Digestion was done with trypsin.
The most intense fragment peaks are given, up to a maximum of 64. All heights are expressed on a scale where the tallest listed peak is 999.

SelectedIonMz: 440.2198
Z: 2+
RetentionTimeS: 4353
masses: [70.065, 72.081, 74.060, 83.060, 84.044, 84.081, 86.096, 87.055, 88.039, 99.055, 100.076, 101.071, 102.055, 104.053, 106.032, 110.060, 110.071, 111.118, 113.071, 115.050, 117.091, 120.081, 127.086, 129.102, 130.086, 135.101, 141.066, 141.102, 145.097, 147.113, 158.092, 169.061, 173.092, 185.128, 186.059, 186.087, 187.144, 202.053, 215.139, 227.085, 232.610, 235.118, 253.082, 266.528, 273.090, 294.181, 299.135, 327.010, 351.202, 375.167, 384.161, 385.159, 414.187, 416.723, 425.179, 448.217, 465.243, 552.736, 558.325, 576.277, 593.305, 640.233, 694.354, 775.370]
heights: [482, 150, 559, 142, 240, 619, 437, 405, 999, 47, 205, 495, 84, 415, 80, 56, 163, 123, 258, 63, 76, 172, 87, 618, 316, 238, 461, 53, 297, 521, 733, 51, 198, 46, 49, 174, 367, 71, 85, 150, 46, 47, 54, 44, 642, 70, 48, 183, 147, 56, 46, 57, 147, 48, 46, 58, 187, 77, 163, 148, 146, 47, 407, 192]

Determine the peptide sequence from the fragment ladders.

For precursor m/z 440.2198 and charge 2+: neutral mass 878.425 Da.

y ions in order from the C-terminus, measured from water plus a proton (19.018):
y1 147.113: +128.095 = K
y2 294.181: +147.068 = F
y3 351.202: +57.021 = G
y4 465.243: +114.041 = N
y5 593.305: +128.062 = Q
y6 694.354: +101.049 = T
From the last y ion to the whole peptide (MH+): 185.08 = a gap, perhaps A + N, or G + Q

Combined: (185.08 Da)TQNGFK. These steps give only the mass of each gap.

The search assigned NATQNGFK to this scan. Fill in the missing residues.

185.08 = NA (calculated 185.080)
Peptide mass: 878.425 Da (calculated).

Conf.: 0.99
Fragment assignments: 74.060 imm T; 84.044 imm Q-NH3; 84.081 imm K-NH3; 87.055 a1; 101.071 imm Q; 120.081 imm F; 129.102 y1-H2O; 130.086 y1-NH3; 147.113 y1; 158.092 a2; 169.061 b2-NH3; 186.087 b2; 294.181 y2; 351.202 y3; 448.217 y4-NH3; 465.243 y4; 576.277 y5-NH3; 593.305 y5; 694.354 y6